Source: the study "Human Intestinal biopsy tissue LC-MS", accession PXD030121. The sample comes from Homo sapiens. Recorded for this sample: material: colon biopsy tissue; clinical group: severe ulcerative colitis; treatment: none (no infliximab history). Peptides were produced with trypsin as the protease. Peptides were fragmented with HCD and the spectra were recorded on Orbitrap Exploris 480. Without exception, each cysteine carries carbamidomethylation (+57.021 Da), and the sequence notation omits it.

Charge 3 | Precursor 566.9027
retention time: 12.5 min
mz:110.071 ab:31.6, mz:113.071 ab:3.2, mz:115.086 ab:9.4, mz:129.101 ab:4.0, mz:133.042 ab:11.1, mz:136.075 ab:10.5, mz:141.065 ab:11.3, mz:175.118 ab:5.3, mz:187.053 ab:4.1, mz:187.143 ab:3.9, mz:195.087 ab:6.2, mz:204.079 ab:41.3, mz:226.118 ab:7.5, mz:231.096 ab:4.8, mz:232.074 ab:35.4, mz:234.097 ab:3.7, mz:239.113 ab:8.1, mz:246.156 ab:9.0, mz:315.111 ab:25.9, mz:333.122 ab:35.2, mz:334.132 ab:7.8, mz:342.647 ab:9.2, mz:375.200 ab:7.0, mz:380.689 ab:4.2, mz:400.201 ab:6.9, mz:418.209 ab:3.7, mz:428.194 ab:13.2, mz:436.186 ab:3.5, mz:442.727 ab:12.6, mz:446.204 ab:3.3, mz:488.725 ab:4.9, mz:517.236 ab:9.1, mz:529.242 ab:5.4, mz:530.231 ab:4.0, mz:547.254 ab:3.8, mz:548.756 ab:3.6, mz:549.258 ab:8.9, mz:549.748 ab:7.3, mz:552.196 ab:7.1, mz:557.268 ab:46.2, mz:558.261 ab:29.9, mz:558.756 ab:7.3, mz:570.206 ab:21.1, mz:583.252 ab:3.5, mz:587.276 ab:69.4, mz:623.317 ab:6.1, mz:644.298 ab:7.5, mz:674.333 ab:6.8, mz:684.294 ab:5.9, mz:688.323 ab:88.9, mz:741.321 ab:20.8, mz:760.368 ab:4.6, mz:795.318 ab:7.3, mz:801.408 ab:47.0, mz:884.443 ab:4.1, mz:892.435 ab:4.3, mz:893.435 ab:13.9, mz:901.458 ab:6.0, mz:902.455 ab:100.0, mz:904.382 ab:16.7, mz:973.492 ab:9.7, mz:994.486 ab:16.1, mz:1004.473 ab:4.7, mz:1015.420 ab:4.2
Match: CGHSQPQYGTFCEK, 0.99
Molecular formula: C71H103N21O24S2
Theoretical neutral mass: 1697.6926 Da
Precursor error: -3.7 ppm
Matched intensity: 16%
Backbone bonds with an ion: 7 of 13
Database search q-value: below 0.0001
Precursor neutral mass: 1697.686 Da
Order not shown by the fragments: C1-Q5, C12-K14
Marked peaks:
mz:110.071 ab:31.6 "Imm-H", mz:113.071 ab:3.2 "none", mz:115.086 ab:9.4 "none", mz:129.101 ab:4.0 "y1-H2O", mz:133.042 ab:11.1 "a1", mz:136.075 ab:10.5 "Imm-Y", mz:141.065 ab:11.3 "none", mz:175.118 ab:5.3 "none", mz:187.053 ab:4.1 "none", mz:187.143 ab:3.9 "none", mz:195.087 ab:6.2 "none", mz:204.079 ab:41.3 "none", mz:226.118 ab:7.5 "none", mz:231.096 ab:4.8 "none", mz:232.074 ab:35.4 "none", mz:234.097 ab:3.7 "none", mz:239.113 ab:8.1 "none", mz:246.156 ab:9.0 "none", mz:315.111 ab:25.9 "none", mz:333.122 ab:35.2 "none", mz:334.132 ab:7.8 "b6 2+", mz:342.647 ab:9.2 "none", mz:375.200 ab:7.0 "none", mz:380.689 ab:4.2 "none", mz:400.201 ab:6.9 "none", mz:418.209 ab:3.7 "none", mz:428.194 ab:13.2 "none", mz:436.186 ab:3.5 "y3", mz:442.727 ab:12.6 "none", mz:446.204 ab:3.3 "none", mz:488.725 ab:4.9 "none", mz:517.236 ab:9.1 "none", mz:529.242 ab:5.4 "none", mz:530.231 ab:4.0 "none", mz:547.254 ab:3.8 "none", mz:548.756 ab:3.6 "none", mz:549.258 ab:8.9 "none", mz:549.748 ab:7.3 "none", mz:552.196 ab:7.1 "b5-H2O", mz:557.268 ab:46.2 "none", mz:558.261 ab:29.9 "none", mz:558.756 ab:7.3 "none", mz:570.206 ab:21.1 "b5", mz:583.252 ab:3.5 "y4", mz:587.276 ab:69.4 "none", mz:623.317 ab:6.1 "none", mz:644.298 ab:7.5 "none", mz:674.333 ab:6.8 "none", mz:684.294 ab:5.9 "y5", mz:688.323 ab:88.9 "none", mz:741.321 ab:20.8 "y6", mz:760.368 ab:4.6 "none", mz:795.318 ab:7.3 "b7", mz:801.408 ab:47.0 "none", mz:884.443 ab:4.1 "none", mz:892.435 ab:4.3 "none", mz:893.435 ab:13.9 "none", mz:901.458 ab:6.0 "none", mz:902.455 ab:100.0 "none", mz:904.382 ab:16.7 "y7", mz:973.492 ab:9.7 "none", mz:994.486 ab:16.1 "none", mz:1004.473 ab:4.7 "none", mz:1015.420 ab:4.2 "none"
Probably mixed in: CATITPDEAR/2 at m/z 567.26, with 175.118: y1; 232.074: b2; 246.156: y2; 333.122: b3; 446.204: b4; 547.254: b5; 587.276: y5; 688.323: y6; 801.408: y7; 902.455: y8; 973.492: y9